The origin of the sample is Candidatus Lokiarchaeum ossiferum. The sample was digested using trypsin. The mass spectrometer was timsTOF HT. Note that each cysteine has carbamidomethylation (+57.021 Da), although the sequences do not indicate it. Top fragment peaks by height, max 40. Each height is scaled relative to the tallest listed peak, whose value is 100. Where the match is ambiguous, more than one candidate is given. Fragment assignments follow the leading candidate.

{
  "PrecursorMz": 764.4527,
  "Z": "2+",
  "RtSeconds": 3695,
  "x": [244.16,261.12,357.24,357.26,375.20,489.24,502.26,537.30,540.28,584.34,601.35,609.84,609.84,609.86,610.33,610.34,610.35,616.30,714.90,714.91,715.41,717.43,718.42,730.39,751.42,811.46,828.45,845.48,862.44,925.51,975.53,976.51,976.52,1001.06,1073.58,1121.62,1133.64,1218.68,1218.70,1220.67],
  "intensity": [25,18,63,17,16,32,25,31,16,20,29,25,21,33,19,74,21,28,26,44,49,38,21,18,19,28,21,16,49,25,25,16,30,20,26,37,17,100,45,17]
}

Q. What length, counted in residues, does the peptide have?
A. It has 13 residues.

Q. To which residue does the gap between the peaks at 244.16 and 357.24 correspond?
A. Peak-to-peak difference 113.08; matches leucine or isoleucine (L/I), residue mass 113.08.

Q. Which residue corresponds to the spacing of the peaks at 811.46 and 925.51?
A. The step is 114.05; asparagine (N) has residue mass 114.04 and matches it.

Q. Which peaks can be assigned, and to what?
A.
244.16,y2
357.24,y3
717.43,y6
845.48,y7
1121.62,y9
1218.70,y10
609.84,y10 2+
714.91,y12 2+
811.46,b7
925.51,b8
828.45,y7-NH3
489.24,int. QNFV
584.34,int. PLPYI
715.41,y12 2+ 13C

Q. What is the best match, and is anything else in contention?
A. VPLPYIQNFVLPK
Match confidence: almost certain
Other candidates: none

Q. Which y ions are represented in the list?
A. y2, y3, y6, y7, y9, y10 and y12.

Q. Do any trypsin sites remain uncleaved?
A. No site was missed.

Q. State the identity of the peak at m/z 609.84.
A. Peak at m/z 609.84, assigned y10 2+: the last 10 residues (PYIQNFVLPK), charge 2+.

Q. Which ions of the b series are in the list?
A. b7 and b8.